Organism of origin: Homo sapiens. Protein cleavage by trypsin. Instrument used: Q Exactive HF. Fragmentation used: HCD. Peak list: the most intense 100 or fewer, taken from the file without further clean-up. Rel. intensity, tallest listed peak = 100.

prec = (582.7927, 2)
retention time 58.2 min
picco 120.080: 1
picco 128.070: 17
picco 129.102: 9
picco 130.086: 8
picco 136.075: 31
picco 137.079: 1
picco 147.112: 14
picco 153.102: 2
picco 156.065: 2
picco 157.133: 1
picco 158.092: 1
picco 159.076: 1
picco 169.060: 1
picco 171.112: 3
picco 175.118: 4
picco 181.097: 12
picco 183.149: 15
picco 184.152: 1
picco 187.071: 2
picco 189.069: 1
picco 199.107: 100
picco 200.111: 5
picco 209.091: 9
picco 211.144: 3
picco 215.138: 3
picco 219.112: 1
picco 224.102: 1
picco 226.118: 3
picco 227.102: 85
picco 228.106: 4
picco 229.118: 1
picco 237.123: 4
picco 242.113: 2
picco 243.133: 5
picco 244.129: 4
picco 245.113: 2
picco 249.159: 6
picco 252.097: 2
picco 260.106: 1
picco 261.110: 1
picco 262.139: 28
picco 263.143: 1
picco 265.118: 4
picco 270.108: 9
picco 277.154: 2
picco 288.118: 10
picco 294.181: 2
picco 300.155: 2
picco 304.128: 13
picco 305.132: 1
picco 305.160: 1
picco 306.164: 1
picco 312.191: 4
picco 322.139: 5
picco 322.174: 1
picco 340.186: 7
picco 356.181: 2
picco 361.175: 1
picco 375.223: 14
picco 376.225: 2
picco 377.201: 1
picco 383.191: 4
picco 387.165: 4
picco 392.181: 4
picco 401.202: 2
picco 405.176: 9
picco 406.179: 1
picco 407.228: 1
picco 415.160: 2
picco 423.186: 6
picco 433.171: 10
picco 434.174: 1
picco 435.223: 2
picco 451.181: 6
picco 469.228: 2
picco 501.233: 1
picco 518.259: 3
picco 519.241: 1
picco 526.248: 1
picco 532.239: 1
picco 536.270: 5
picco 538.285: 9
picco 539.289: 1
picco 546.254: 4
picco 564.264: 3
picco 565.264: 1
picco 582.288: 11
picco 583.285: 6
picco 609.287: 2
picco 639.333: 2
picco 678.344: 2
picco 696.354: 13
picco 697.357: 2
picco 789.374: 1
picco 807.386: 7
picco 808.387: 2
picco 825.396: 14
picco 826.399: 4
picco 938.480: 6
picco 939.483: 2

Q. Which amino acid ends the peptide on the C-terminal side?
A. Lysine (K).

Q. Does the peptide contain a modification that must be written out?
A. Yes, it carries an acetaldehyde adduct on the N-terminus.

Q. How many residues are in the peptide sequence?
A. A total of 10 residues.

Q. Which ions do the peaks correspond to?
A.
  147.112 y1
  262.139 y2
  375.223 y3
  538.285 y4
  639.333 y5
  696.354 y6
  825.396 y7
  938.480 y8
  156.065 b1
  227.102 b2
  340.186 b3
  469.228 b4
  526.248 b5
  129.102 y1-H2O
  130.086 y1-NH3
  244.129 y2-H2O
  245.113 y2-NH3
  678.344 y6-H2O
  807.386 y7-H2O
  209.091 b2-H2O
  322.174 b3-H2O
  609.287 b6-H2O
  128.070 a1
  199.107 a2
  312.191 a3
  159.076 internal GT
  169.060 internal EG-H2O
  187.071 internal EG
  215.138 internal IE-CO
  229.118 internal ID
  237.123 internal TY-CO
  243.133 internal IE
  249.159 internal YI-CO
  265.118 internal TY
  270.108 internal EGT-H2O
  277.154 internal YI
  288.118 internal EGT
  300.155 internal IEG
  304.128 internal GTY-H2O
  322.139 internal GTY
  392.181 internal YID
  401.202 internal IEGT
  435.223 internal GTYI
  451.181 internal EGTY
  136.075 Imm-Y
  137.079 Imm-Y isotope
  200.111 a2 isotope
  228.106 b2 isotope
  263.143 y2 isotope
  305.132 internal GTY-H2O isotope
  376.225 y3 isotope
  539.289 y4 isotope
  697.357 y6 isotope
  808.387 y7-H2O isotope
  826.399 y7 isotope
  939.483 y8 isotope

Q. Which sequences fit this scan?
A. [Delta:H(2)C(2)]-EAIEGTYIDK
Chance of being right: 90%
Alternatives: -

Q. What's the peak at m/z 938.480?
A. m/z 938.480 = y8; the last 8 residues (IEGTYIDK), charge 1+.

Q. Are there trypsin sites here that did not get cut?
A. None were missed.